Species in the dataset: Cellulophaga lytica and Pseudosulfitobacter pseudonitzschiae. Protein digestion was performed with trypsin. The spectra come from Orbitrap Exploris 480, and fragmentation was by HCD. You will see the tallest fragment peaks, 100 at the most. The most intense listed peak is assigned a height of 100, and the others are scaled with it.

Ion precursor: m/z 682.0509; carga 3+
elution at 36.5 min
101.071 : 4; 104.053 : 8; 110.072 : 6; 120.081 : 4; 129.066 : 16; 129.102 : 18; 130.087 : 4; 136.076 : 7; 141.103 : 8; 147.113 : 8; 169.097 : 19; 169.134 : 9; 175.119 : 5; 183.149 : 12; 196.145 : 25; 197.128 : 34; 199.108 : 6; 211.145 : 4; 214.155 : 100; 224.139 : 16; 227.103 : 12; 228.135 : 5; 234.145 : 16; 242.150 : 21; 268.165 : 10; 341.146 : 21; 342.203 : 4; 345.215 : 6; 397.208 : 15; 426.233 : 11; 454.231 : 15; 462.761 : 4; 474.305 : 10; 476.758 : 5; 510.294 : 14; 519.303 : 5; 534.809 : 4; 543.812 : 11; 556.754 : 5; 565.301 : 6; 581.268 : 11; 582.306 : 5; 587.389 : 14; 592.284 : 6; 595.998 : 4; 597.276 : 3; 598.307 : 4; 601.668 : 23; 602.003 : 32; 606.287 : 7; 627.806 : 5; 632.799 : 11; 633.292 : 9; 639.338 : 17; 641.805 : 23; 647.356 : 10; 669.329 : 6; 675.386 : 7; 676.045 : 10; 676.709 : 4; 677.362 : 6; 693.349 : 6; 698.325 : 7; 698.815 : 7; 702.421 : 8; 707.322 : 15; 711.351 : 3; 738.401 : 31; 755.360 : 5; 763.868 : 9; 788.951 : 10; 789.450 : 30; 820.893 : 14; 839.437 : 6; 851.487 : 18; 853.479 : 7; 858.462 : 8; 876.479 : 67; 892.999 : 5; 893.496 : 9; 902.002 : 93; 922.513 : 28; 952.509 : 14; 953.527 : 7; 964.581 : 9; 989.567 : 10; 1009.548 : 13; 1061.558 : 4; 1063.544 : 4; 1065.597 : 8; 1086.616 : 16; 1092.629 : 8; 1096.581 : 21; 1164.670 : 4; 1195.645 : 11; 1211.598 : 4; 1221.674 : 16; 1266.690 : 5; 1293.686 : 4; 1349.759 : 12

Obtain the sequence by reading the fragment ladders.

For precursor m/z 682.0509 and charge 3+: neutral mass 2043.131 Da.

y ions: C-terminus first, starting mass water plus a proton (19.018):
y1 147.113: +128.095 = K
y2 234.145: +87.032 = S
y3 397.208: +163.063 = Y
y4 510.294: +113.086 = L/I
y5 639.338: +129.044 = E
y6 738.401: +99.063 = V
y7 851.487: +113.086 = L/I
y8 964.581: +113.094 = L/I
y9 1092.629: +128.048 = Q
y10 1221.674: +129.045 = E
y11 1349.759: +128.085 = K
From the last y ion up to MH+: 694.38 = an unresolved gap

b series, N-terminal residue first, counted from a proton (1.007):
b2 242.150: +241.143 = a gap (could be L/I + Q, in either order)
b 952.509: +710.359 = an unresolved gap

Joining the ladders at b 242.150 and y 1349.759: 453.24 = an unresolved gap

Sequence with mass gaps: {241.143}{453.24}KEQLLVELYSK. Each L may be isoleucine.

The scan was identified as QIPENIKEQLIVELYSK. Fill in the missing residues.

Gap 241.143 -> QI (241.143)
Gap 453.24 -> PENI (453.222)
The whole peptide comes to 2043.125 Da, against 2043.131 measured.

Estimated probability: 99%
Labelled peaks: 101.071 a1, 129.102 y1-H2O, 130.087 y1-NH3, 136.076 immonium Y, 147.113 y1, 199.108 y3++, 214.155 a2, 224.139 b2-H2O, 234.145 y2, 242.150 b2, 341.146 PEN internal, 342.203 IVE internal, 397.208 y3, 454.231 IPEN internal, 476.758 b8++, 510.294 y4, 601.668 y15+++, 602.003 y15+++ iso1, 639.338 y5, 675.386 y11++, 676.045 precursor-H2O+++, 677.362 b6-H2O, 738.401 y6, 788.951 y13++, 851.487 y7, 853.479 y14++, 892.999 y15-H2O++, 893.496 y15-NH3++, 902.002 y15++, 952.509 b8, 964.581 y8, 1063.544 b9-NH3, 1092.629 y9, 1221.674 y10, 1349.759 y11